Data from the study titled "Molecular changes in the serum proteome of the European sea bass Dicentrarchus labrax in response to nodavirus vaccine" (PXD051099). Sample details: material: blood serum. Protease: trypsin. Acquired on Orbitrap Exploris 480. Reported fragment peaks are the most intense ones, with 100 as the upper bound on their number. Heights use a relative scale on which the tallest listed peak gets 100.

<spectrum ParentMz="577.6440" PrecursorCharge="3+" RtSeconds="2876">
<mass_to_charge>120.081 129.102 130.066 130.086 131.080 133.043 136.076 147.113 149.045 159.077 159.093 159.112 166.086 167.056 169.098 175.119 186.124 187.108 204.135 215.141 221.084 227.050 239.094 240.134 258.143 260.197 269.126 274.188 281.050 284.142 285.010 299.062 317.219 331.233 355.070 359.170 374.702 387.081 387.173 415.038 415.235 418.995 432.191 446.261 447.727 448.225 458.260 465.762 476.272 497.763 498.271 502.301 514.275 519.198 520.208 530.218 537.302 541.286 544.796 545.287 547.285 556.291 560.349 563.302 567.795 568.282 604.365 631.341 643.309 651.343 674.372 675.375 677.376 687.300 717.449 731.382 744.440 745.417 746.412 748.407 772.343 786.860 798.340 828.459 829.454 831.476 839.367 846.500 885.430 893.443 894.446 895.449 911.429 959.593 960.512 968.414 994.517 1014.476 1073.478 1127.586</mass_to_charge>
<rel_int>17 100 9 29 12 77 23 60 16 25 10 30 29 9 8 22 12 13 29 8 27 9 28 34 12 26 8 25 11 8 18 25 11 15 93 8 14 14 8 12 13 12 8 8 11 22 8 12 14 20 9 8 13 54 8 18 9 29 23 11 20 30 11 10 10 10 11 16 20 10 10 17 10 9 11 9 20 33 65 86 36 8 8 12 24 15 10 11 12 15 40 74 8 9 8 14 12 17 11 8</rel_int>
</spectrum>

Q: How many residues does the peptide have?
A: Number of residues: 14.

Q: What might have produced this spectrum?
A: RDEELELELKSEIK
Confidence in the match: 0.99

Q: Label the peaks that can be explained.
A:
129.102	y1-H2O
147.113	y1
772.343	b6
130.086	y1-NH3
260.197	y2
829.454	y7-NH3
643.309	b5
530.218	b4
1014.476	b8
476.272	y4
415.235	y7-NH3(2+)
885.430	b7
604.365	y5
717.449	y6
846.500	y7
959.593	y8
458.260	y4-H2O